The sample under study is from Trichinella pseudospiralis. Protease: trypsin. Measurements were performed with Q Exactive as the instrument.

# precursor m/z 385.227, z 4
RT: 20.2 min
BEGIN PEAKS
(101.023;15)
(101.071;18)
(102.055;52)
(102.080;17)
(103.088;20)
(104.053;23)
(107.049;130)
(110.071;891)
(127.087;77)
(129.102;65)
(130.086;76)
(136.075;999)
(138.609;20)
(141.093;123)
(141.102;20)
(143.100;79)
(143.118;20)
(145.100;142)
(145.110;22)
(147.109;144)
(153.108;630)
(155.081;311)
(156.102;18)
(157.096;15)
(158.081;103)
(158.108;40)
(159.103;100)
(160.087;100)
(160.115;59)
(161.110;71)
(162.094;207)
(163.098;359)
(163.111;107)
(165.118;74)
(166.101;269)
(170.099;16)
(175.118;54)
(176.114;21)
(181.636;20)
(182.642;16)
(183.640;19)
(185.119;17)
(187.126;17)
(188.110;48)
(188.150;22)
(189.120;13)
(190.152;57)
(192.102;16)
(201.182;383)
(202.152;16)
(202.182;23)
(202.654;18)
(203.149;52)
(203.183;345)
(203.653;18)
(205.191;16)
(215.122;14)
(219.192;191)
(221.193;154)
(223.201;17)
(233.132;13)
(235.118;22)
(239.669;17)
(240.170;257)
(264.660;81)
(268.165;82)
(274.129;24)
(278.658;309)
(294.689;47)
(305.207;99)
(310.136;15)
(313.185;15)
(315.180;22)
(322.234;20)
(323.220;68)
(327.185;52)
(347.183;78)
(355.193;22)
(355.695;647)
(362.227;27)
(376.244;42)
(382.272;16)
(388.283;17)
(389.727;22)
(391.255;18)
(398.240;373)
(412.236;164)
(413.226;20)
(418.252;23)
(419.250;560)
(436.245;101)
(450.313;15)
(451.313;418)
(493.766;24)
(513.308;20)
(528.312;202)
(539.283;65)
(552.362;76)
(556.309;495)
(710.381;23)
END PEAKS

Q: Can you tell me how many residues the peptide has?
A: Residue count: 8.

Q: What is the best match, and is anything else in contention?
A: [iTRAQ8plex]-NHPGIYTK[iTRAQ8plex]
Confidence in the match: 99%

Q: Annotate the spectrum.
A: 110.07 is Imm-H | 127.09 is internal PG-CO | 136.08 is Imm-Y | 155.08 is internal PG | 235.12 is internal HP | 268.17 is internal PGI | 278.66 is b2++ | 305.21 is intact tag | 327.19 is b3++ | 347.18 is b4-NH3++ | 355.70 is b4++ | 391.26 is a1+ | 412.24 is b5++ | 419.25 is b1+ | 451.31 is y1+ | 493.77 is b6++ | 528.31 is a2+ | 539.28 is b2-NH3+ | 552.36 is y2+ | 556.31 is b2+ | 710.38 is b4+